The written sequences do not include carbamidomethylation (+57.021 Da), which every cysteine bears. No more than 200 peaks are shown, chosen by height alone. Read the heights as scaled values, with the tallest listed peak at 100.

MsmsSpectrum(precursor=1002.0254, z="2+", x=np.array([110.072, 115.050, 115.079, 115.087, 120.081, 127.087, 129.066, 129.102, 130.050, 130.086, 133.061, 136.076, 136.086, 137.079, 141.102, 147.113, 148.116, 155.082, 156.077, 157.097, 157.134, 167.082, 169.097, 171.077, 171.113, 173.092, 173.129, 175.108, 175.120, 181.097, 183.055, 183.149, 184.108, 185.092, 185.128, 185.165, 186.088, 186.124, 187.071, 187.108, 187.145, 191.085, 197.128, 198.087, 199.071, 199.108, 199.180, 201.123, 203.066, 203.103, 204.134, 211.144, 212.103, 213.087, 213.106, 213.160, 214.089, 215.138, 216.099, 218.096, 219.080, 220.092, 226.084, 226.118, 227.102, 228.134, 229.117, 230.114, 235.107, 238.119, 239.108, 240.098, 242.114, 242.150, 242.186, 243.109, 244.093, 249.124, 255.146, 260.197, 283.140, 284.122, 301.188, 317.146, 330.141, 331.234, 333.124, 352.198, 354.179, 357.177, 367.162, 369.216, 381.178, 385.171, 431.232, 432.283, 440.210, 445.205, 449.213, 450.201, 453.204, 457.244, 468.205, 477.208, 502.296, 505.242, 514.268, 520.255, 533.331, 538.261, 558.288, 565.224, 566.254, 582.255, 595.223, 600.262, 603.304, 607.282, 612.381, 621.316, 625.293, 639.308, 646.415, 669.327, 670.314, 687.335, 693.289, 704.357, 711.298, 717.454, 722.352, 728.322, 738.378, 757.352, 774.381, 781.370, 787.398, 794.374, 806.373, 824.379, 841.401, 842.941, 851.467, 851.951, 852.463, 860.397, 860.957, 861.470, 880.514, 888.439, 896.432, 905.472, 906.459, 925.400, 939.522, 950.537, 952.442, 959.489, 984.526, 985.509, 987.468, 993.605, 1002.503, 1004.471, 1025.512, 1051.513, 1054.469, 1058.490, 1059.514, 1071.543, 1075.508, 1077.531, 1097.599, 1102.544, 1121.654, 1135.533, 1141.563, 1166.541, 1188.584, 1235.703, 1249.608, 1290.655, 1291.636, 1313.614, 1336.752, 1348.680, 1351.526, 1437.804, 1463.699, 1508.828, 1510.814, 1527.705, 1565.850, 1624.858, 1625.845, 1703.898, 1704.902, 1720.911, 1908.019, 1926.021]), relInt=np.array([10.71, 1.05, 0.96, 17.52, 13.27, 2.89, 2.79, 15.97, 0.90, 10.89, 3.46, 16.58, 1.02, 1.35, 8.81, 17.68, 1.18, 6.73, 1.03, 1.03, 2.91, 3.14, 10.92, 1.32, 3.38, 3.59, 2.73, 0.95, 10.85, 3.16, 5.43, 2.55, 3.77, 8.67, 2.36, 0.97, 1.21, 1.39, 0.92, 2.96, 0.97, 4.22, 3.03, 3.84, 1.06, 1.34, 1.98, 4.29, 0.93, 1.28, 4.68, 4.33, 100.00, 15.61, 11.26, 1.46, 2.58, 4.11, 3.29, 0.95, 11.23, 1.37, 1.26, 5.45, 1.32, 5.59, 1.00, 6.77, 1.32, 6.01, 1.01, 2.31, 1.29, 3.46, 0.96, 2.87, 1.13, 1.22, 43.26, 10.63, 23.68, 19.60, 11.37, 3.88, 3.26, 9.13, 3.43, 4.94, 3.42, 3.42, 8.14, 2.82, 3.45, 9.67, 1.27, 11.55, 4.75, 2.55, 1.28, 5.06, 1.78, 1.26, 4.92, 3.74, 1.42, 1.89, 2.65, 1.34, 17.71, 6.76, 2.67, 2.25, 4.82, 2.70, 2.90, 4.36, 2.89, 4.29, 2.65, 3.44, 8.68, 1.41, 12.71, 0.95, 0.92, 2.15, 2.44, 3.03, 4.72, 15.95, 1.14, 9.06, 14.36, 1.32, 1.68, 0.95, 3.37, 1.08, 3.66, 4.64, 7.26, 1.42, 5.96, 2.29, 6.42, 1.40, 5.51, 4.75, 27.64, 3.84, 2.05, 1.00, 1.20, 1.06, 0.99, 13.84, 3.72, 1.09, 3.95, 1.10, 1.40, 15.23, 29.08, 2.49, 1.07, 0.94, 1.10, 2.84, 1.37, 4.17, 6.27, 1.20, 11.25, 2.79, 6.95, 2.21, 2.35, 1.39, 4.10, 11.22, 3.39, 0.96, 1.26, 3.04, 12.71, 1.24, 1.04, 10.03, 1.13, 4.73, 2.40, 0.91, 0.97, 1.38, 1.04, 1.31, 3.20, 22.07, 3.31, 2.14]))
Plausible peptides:
- GGPAPDATTNQIYALTTAIK: 99%
Molecular formula: C88H143N23O30
Calculated monoisotopic mass: 2002.0371 Da
Error: -0.4 ppm
Intensity explained: 56%
Bond coverage: 17 of 19
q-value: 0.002
Specificity: one end was not made by the enzyme
Ion assignments: b2+ at 115.050 | internal GP-CO at 127.087 | y1-H2O+ at 129.102 | y1-NH3+ at 130.086 | Imm-Y at 136.076 | Imm-Y M+1 at 137.079 | internal PA-CO at 141.102 | y1+ at 147.113 | y1+ M+1 at 148.116 | internal GP at 155.082 | internal AL-CO at 157.134 | internal PA at 169.097 | internal AT at 173.092 | internal TT-CO at 175.108 | a3+ at 184.108 | internal PD-CO at 185.092 | internal AL at 185.128 | internal DA at 187.071 | internal LT-CO at 187.145 | internal LT-H2O at 197.128 | internal TN-H2O at 198.087 | internal TT at 203.103 | b3+ at 212.103 | internal PD at 213.087 | b3+ M+1 at 213.106 | internal PD M+1 at 214.089 | internal LT at 215.138 | internal TN at 216.099 | internal GPA at 226.118 | internal YA at 235.107 | internal QI at 242.150 | y2-H2O+ at 242.186 | internal NQ at 243.109 | a4+ at 255.146 | y2+ at 260.197 | b4+ at 283.140 | internal APD at 284.122 | internal TTN at 317.146 | y3+ at 331.234 | internal PAPD at 381.178 | internal PDAT at 385.171 | y4+ at 432.283 | internal TTNQ at 445.205 | internal TNQI at 457.244 | b6-H2O+ at 477.208 | y5+ at 533.331 | a7+ at 538.261 | b7+ at 566.254 | internal PDATTN at 600.262 | y6+ at 646.415 | y7+ at 717.454 | y16-H2O++ at 851.951 | y16++ at 860.957 | y8+ at 880.514 | y9+ at 993.605 | y10+ at 1121.654 | y11+ at 1235.703 | y12+ at 1336.752 | y13+ at 1437.804 | y14+ at 1508.828 | y16-NH3+ at 1703.898 | y16+ at 1720.911

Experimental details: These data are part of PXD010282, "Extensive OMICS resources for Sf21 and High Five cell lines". The study covers Spodoptera frugiperda and Trichoplusia ni. Recorded for this sample: strain: Sf21; material: cells; extract: tryptic peptides, high pH reversed-phase prefractionated; method: MaxQuant Andromeda peak list, HCD FTMS. The protease here was trypsin. The software merged each recognised isotope cluster into one peak at charge 1.